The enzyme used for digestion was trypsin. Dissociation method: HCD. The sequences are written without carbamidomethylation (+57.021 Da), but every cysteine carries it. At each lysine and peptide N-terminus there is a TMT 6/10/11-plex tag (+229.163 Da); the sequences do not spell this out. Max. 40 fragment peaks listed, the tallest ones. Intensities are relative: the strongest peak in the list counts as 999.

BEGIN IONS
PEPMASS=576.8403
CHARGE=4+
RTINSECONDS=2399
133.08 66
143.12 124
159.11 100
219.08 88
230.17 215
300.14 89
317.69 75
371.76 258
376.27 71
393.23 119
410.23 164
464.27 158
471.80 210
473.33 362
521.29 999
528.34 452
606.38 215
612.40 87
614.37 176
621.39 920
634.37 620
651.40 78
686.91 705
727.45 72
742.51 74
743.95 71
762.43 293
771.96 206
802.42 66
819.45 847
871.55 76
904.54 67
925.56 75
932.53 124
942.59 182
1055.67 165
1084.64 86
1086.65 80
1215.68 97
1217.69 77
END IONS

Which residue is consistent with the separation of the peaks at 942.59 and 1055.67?
That is a gap of 113.08, so it matches leucine or isoleucine (L/I) (residue mass 113.08).

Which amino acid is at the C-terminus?
K, that is, lysine.

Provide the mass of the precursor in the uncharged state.
The calculation (m/z − 1.00728) × 4 returns 2303.332 Da.

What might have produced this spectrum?
YAGLQGLMSVLAEIRPK [99%]

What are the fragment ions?
376.27: y1
473.33: y2
742.51: y4
371.76: y4++
871.55: y5
942.59: y6
471.80: y6++
1055.67: y7
528.34: y7++
621.39: y9++
686.91: y10++
771.96: y12++
614.37: y15+++
393.23: b1
464.27: b2
521.29: b3
634.37: b4
762.43: b5
819.45: b6
932.53: b7
612.40: y3-NH3
925.56: y6-NH3
802.42: b6-NH3
606.38: a4
904.54: a7
219.08: int. MS
230.17: tag ion